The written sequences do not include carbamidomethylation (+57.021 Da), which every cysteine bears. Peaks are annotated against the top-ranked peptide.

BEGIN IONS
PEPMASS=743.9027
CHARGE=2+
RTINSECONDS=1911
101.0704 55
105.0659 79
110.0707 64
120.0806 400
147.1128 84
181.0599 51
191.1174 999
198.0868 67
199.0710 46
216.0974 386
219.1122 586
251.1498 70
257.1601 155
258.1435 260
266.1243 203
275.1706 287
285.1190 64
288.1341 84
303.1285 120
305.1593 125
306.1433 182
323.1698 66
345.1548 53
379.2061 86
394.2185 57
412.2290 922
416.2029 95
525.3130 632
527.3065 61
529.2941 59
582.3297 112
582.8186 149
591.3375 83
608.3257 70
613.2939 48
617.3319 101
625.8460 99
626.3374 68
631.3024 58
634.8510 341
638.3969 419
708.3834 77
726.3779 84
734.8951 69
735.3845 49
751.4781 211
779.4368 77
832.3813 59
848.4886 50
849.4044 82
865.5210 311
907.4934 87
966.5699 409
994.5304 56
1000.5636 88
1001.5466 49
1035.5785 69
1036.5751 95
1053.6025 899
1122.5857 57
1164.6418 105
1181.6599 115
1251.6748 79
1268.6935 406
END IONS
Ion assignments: 147.1128 is y1, 275.1706 is y2, 412.2290 is y3, 525.3130 is y4, 638.3969 is y5, 751.4781 is y6, 865.5210 is y7, 966.5699 is y8, 1053.6025 is y9, 527.3065 is y9++, 1181.6599 is y10, 591.3375 is y10++, 1268.6935 is y11, 634.8510 is y11++, 708.3834 is y12++, 219.1122 is b2, 306.1433 is b3, 849.4044 is b8, 257.1601 is y2-H2O, 258.1435 is y2-NH3, 394.2185 is y3-H2O, 848.4886 is y7-NH3, 1036.5751 is y9-NH3, 1164.6418 is y10-NH3, 582.3297 is y10-H2O++, 582.8186 is y10-NH3++, 1251.6748 is y11-NH3, 625.8460 is y11-H2O++, 626.3374 is y11-NH3++, 288.1341 is b3-H2O, 832.3813 is b8-NH3, 191.1174 is a2, 734.8951 is precursor-H2O++, 735.3845 is precursor-NH3++, 198.0868 is int. SQ-H2O, 216.0974 is int. SQ, 251.1498 is int. IH, 266.1243 is int. HQ, 285.1190 is int. SQS-H2O, 303.1285 is int. SQS, 379.2061 is int. IHQ, 101.0704 is imm(Q), 110.0707 is imm(H), 120.0806 is imm(F)
Putative IDs:
  AFSQSTNLIIHQK	0.99
Modified residues: none
Calculated mass: 1485.7940 Da
Error: -2.1 ppm
Share of listed intensity explained: 88%
Order not fixed by the main ion series: none

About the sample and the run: Sample conditions: run type: standard. Tandem mass spectra were obtained by HCD. These are synthetic peptides, not a digest.